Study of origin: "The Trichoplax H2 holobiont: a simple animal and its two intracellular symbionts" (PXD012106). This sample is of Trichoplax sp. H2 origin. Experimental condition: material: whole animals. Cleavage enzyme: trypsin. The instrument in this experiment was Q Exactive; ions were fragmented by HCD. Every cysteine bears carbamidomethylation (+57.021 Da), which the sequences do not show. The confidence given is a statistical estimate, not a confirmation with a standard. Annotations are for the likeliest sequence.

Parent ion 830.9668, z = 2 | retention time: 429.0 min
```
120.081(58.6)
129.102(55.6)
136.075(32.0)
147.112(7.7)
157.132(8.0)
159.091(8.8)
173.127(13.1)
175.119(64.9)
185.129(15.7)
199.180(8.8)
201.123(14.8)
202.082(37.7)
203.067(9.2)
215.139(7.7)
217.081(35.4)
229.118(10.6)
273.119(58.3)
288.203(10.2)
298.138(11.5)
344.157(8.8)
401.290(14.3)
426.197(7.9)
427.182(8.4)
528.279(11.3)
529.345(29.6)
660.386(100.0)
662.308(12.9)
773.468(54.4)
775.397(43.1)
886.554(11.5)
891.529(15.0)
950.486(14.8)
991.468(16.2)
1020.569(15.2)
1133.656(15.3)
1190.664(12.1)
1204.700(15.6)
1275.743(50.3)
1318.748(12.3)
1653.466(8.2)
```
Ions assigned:
120.081 Imm-F
157.132 internal-AI-CO
175.119 y1
185.129 internal-AI
202.082 b2
215.139 internal-TL
273.119 b3
288.203 y2
528.279 b6
891.529 y7
1020.569 y8
1133.656 y9
1204.700 y10
1275.743 y11
Proposed peptides:
1) SNAIAAIETLIEFIR (0.99)
Molecular formula: C75H125N19O23
Error: -0.3 ppm
Explained intensity: 41%
Protein: Translation initiation factor eIF2B subunit alpha (TRIADDRAFT_20160, B3RK01)
Observed mass: 1659.919 Da
Further peaks fit a co-eluting peptide: KAFDEAISELDSLSEDSYKDSTLIMQLLR (4+), giving y3 401.290, y4 529.345, y5 660.386, y6 773.468, b7 775.397, y7 886.554, b9 991.468